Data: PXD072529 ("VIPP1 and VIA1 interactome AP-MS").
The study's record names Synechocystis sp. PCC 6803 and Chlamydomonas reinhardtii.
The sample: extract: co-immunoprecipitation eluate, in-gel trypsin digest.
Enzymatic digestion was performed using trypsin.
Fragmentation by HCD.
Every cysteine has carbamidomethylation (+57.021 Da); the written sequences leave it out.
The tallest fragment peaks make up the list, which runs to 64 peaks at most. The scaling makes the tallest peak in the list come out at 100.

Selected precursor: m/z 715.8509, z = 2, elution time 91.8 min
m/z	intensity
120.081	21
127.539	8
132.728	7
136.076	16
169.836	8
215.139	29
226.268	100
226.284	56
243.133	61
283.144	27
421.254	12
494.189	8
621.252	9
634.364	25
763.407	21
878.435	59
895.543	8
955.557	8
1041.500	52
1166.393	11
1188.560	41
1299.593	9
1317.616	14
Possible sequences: {"LEFYDENVVFR": "99%"}
Mods: none; Error: -0.4 ppm; Share of listed intensity explained: 59%; Cleavages seen: 7 of 10; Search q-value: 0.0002; Source protein: Uncharacterized protein (CHLRE_17g705000v5, A8IPQ9); Location: 77-87; Residues whose order the peaks leave open: N7-V8, V9-R11
Interpreted peaks: [(120.081, "Imm-F"), (136.076, "Imm-Y"), (215.139, "a2"), (243.133, "b2"), (421.254, "y3"), (634.364, "y5"), (763.407, "y6"), (878.435, "y7"), (1041.500, "y8"), (1188.560, "y9"), (1299.593, "y10-H2O"), (1317.616, "y10")]